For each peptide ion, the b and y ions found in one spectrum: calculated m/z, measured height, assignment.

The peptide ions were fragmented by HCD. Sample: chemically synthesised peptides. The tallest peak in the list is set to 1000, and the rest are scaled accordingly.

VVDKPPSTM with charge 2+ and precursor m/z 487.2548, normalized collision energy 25
150.058/90 [y1]
199.144/260 [b2]
251.106/50 [y2]
314.171/20 [b3]
435.191/10 [y4]
437.721/30 [y8++]
532.244/240 [y5]
660.339/60 [y6]
723.404/30 [b7]
775.365/1000 [y7]
824.451/60 [b8]
874.434/240 [y8]

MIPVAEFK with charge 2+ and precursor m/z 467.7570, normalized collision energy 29
147.113/30 [y1]
245.132/170 [b2]
294.181/160 [y2]
345.695/1000 [y6++]
423.224/40 [y3]
494.261/220 [y4]
593.329/100 [y5]
690.382/660 [y6]

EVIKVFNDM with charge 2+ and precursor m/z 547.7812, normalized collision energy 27
150.058/850 [y1]
229.118/460 [b2]
265.085/680 [y2]
342.202/50 [b3]
379.128/230 [y3]
433.726/60 [y7++]
470.297/40 [b4]
473.256/40 [b8++]
483.260/30 [y8++]
526.197/170 [y4]
569.366/160 [b5]
625.265/120 [y5]
716.434/130 [b6]
753.360/640 [y6]
830.477/150 [b7]
866.444/1000 [y7]
945.504/340 [b8]
965.512/20 [y8]